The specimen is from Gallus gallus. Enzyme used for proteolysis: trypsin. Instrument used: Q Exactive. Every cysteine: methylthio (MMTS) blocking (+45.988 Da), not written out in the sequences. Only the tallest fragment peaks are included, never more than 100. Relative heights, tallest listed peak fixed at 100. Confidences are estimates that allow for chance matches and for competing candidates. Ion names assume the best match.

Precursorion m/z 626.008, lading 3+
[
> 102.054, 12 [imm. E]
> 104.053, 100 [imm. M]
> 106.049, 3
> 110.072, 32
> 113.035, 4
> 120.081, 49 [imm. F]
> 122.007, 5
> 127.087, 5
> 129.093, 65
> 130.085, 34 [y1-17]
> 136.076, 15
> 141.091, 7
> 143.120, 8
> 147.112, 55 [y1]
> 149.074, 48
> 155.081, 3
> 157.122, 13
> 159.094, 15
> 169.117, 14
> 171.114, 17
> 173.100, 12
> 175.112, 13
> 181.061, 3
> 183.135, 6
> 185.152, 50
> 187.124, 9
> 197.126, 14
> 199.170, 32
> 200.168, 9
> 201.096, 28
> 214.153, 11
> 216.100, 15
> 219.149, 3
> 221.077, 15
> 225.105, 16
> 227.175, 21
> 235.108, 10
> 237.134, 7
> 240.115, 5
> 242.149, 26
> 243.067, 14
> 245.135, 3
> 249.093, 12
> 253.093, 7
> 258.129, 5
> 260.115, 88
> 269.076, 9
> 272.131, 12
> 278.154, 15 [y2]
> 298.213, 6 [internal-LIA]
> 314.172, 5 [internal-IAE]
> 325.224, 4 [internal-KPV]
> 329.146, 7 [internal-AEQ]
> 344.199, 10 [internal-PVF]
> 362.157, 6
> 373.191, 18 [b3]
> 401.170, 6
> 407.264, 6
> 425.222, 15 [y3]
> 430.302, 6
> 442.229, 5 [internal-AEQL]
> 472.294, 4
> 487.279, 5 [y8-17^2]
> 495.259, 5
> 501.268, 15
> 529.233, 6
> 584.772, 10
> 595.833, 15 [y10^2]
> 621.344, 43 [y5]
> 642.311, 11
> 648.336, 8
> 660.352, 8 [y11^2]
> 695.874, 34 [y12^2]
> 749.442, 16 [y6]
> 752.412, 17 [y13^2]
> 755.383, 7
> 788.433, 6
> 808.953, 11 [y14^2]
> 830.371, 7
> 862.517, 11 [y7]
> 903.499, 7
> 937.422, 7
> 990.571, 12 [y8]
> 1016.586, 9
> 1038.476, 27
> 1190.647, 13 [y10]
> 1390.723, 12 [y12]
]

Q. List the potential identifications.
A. MQLIAEAEQLKPVFMK, 99%

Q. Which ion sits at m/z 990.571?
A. m/z 990.571 = y8; the last 8 residues (QLKPVFMK), charge 1+.

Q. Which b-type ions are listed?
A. b3.

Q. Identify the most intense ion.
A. mz=104.053; ion=imm. M; description=the immonium ion of methionine